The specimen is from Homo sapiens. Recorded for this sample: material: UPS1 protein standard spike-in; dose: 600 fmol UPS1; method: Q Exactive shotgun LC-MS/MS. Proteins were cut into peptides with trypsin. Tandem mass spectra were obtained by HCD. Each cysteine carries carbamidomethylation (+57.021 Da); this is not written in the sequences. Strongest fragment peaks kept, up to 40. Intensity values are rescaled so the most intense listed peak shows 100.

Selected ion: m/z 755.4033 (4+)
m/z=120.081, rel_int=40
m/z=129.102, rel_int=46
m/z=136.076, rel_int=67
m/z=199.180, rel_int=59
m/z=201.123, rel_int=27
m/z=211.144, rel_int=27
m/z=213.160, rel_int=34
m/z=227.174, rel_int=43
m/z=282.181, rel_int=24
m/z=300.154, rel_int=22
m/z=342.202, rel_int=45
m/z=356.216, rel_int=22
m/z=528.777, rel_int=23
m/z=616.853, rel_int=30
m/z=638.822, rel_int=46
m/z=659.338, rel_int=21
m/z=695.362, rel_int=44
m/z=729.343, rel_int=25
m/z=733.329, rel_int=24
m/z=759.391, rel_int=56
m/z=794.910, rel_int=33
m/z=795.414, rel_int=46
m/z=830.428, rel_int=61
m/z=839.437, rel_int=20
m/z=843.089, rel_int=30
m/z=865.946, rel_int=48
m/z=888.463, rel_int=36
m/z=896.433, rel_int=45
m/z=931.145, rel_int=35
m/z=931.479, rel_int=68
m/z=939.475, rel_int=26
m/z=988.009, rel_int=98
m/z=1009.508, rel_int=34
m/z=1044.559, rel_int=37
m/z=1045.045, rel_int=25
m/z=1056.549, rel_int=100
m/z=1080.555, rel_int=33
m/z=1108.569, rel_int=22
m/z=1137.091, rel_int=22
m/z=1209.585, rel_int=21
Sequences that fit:
- LLEFNQGKLPFAAAQIGNSFRNEISPR with an M+1 precursor [60%]
- LLEFN[Deamidated]QGKLPFAAAQIGNSFRNEISPR [15%]
- LLEFNQ[Deamidated]GKLPFAAAQIGNSFRNEISPR [10%]
Source protein: Glycine--tRNA ligase (GARS1, P41250)
Measured neutral mass: 3017.584 Da (M+1 peak)
Peak identities under the best match:
m/z=120.081, rel_int=40, annotation=imm. F
m/z=129.102, rel_int=46, annotation=unassigned
m/z=136.076, rel_int=67, annotation=unassigned
m/z=199.180, rel_int=59, annotation=a2
m/z=201.123, rel_int=27, annotation=int IS
m/z=211.144, rel_int=27, annotation=int LP
m/z=213.160, rel_int=34, annotation=unassigned
m/z=227.174, rel_int=43, annotation=b2
m/z=282.181, rel_int=24, annotation=unassigned
m/z=300.154, rel_int=22, annotation=unassigned
m/z=342.202, rel_int=45, annotation=unassigned
m/z=356.216, rel_int=22, annotation=b3
m/z=528.777, rel_int=23, annotation=unassigned
m/z=616.853, rel_int=30, annotation=unassigned
m/z=638.822, rel_int=46, annotation=y11++
m/z=659.338, rel_int=21, annotation=unassigned
m/z=695.362, rel_int=44, annotation=y12++
m/z=729.343, rel_int=25, annotation=unassigned
m/z=733.329, rel_int=24, annotation=unassigned
m/z=759.391, rel_int=56, annotation=y13++
m/z=794.910, rel_int=33, annotation=y14++
m/z=795.414, rel_int=46, annotation=y14++ M+1
m/z=830.428, rel_int=61, annotation=y15++
m/z=839.437, rel_int=20, annotation=unassigned
m/z=843.089, rel_int=30, annotation=unassigned
m/z=865.946, rel_int=48, annotation=y16++
m/z=888.463, rel_int=36, annotation=unassigned
m/z=896.433, rel_int=45, annotation=unassigned
m/z=931.145, rel_int=35, annotation=y25+++
m/z=931.479, rel_int=68, annotation=y25+++ M+1
m/z=939.475, rel_int=26, annotation=y17++
m/z=988.009, rel_int=98, annotation=y18++
m/z=1009.508, rel_int=34, annotation=unassigned
m/z=1044.559, rel_int=37, annotation=unassigned
m/z=1045.045, rel_int=25, annotation=unassigned
m/z=1056.549, rel_int=100, annotation=unassigned
m/z=1080.555, rel_int=33, annotation=unassigned
m/z=1108.569, rel_int=22, annotation=unassigned
m/z=1137.091, rel_int=22, annotation=unassigned
m/z=1209.585, rel_int=21, annotation=unassigned